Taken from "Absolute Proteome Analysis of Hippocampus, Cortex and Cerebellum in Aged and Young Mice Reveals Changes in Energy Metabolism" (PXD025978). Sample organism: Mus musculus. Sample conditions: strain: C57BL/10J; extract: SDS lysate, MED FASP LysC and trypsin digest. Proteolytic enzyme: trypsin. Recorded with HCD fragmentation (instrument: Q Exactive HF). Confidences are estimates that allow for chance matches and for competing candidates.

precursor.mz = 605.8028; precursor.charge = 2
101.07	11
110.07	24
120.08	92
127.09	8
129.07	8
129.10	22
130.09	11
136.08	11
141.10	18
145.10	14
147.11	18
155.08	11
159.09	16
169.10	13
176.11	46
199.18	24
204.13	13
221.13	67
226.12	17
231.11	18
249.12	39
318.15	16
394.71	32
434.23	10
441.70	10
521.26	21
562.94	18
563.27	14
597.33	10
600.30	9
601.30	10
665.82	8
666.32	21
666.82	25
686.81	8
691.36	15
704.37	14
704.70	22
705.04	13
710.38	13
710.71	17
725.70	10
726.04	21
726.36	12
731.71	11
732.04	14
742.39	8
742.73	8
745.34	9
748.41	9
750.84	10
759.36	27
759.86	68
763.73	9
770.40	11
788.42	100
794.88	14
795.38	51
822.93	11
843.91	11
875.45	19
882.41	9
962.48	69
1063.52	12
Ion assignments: [(147.11, "y1"), (204.13, "y2"), (434.23, "y4"), (521.26, "y5"), (691.36, "y7"), (788.42, "y8"), (394.71, "y8++"), (875.45, "y9"), (962.48, "y10"), (1063.52, "y11"), (249.12, "b2"), (129.10, "y1-H2O"), (130.09, "y1-NH3"), (770.40, "y8-H2O"), (231.11, "b2-H2O"), (318.15, "b3-H2O"), (221.13, "a2"), (127.09, "internal PG-CO"), (155.08, "internal PG"), (120.08, "immonium F")]
Possible identities:
1) FTSSPGLSTEGK (99%)
Modified residues: none; Explained intensity: 46%; Bonds covered: 9 of 11; Protein: Calcium/calmodulin dependent serine protein kinase (Cask, B1AUH5); Protein positions: 48-59; Stretches of unproven order: G6-L7, T9-E10